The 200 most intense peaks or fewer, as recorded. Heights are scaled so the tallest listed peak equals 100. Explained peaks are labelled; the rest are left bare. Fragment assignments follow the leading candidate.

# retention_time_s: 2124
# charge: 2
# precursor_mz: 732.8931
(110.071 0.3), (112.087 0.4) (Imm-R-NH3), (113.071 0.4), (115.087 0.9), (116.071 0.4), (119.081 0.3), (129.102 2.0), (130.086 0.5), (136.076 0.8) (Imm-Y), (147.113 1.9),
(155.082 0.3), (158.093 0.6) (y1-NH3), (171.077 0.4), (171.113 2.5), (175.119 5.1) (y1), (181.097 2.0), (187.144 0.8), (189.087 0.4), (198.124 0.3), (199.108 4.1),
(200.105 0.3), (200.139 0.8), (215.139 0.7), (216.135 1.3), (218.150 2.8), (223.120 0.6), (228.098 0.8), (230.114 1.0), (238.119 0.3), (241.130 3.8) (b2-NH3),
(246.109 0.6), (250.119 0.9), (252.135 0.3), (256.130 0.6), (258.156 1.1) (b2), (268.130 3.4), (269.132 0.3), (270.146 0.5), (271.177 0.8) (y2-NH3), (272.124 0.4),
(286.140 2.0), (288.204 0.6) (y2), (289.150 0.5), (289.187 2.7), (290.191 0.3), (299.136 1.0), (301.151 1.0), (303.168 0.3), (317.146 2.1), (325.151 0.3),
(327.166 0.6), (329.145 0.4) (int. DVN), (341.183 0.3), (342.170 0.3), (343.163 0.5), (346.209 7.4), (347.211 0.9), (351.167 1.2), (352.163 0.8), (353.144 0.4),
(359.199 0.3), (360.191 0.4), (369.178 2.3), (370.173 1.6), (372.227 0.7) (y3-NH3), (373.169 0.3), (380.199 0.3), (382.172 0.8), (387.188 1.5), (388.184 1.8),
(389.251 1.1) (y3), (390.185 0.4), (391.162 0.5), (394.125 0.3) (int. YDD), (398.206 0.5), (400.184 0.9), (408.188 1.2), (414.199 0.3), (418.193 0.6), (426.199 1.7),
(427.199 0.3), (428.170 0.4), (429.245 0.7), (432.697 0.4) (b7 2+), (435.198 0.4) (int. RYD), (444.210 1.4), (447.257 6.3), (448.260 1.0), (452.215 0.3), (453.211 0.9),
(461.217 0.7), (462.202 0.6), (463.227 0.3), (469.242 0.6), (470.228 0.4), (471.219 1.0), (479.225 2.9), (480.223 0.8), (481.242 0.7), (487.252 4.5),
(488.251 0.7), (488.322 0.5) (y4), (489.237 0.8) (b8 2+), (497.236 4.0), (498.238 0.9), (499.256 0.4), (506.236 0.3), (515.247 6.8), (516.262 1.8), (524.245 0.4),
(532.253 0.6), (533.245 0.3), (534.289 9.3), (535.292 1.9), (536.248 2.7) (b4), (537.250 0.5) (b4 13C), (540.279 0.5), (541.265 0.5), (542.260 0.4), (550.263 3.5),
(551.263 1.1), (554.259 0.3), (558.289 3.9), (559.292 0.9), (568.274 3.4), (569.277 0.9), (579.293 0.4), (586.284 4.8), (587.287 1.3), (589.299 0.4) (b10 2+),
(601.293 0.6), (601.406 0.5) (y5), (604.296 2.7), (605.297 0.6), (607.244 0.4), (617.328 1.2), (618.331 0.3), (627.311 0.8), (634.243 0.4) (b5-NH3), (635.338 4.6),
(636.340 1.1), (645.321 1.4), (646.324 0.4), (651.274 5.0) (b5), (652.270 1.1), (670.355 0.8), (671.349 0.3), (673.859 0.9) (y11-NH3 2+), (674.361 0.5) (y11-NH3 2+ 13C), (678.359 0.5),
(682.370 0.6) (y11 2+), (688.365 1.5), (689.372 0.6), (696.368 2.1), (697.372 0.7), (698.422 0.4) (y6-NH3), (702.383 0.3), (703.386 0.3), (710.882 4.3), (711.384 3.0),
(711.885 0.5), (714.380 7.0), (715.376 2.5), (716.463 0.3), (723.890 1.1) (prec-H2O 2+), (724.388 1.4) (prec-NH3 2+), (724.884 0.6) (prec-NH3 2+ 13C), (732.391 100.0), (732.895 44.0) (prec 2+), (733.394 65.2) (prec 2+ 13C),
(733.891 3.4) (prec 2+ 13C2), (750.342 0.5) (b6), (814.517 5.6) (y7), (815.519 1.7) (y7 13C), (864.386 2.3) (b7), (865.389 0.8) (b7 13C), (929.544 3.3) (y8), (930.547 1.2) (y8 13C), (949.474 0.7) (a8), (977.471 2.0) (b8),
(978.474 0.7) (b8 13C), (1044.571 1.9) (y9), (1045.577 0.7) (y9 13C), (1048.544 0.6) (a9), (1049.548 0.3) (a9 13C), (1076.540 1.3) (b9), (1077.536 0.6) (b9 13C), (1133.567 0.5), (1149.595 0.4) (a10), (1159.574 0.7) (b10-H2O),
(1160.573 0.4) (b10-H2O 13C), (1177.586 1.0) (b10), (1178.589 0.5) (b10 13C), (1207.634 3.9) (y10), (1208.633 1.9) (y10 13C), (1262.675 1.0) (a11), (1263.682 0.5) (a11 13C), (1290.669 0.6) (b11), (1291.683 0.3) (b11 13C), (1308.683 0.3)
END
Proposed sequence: TRYDDVNLVTIR (prob. 99%)
Formula: C63H105N19O21
Intensity explained: 39%
Measured neutral mass: 1463.772 Da

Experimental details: Organism of origin: Triticum aestivum. Sample conditions: material: protoplasts; genotype: transient expression of TaSGT1-GFP; treatment: bait TaSGT1-GFP; time: 16 h after transfection; extract: immunoprecipitation eluate. Protein digestion was performed with trypsin. Fragmentation mode: HCD.